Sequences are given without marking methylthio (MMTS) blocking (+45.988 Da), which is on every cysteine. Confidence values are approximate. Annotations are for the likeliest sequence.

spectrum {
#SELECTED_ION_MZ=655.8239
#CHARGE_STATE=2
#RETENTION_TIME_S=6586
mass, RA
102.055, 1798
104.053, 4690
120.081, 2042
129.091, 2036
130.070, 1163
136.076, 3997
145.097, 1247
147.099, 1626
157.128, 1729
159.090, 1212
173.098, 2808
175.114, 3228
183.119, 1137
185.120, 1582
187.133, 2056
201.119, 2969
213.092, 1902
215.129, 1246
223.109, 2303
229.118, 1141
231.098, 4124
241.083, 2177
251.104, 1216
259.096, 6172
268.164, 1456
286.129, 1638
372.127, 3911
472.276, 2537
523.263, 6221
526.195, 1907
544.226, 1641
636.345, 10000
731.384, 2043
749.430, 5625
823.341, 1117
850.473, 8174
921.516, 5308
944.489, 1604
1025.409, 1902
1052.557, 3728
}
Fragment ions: {"523.263": "y4", "636.345": "y5 +L", "749.430": "y6 +I", "850.473": "y7 +T", "921.516": "y8 +A", "1052.557": "y9 +M", "259.096": "b2 +EE", "241.083": "b2-H2O", "102.055": "a1", "231.098": "a2", "104.053": "M immonium", "120.081": "F immonium"}
Best hit: EEMATILSFNR
Probability correct: 0.50
Could also be: EEMATLLSFNR, probability 0.50
Precursor neutral mass: 1309.633 Da

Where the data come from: Organism: Gallus gallus. Sample details: strain: specific-pathogen-free White Leghorn; material: spleen; time: 4 days post-infection. Digestion was done with trypsin. MS used: Q Exactive.